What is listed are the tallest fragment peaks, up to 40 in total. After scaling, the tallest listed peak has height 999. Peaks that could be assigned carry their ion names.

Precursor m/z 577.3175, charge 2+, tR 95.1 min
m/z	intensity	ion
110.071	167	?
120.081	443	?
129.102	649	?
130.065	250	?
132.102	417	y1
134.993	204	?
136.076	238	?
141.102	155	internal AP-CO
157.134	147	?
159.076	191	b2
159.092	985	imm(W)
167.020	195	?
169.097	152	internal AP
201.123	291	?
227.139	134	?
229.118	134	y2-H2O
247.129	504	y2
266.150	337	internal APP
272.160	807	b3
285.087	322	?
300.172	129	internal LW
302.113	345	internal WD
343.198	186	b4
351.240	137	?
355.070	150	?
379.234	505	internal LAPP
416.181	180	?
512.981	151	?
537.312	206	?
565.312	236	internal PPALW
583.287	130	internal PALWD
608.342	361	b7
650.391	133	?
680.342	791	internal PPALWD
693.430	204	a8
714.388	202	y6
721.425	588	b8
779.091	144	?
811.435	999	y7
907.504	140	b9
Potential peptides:
1. TGLAPPALWDL - 0.99
Mods: none
Elemental formula: C55H84N12O15
Error: +2.2 ppm
Explained intensity: 67%
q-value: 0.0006
Precursor neutral mass: 1152.620 Da

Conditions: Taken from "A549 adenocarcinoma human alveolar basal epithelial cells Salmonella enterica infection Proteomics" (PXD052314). Organisms in this study: Escherichia coli and Homo sapiens. The workflow contained no protease digestion step. Which instrument and fragmentation? Orbitrap Exploris 480 and HCD.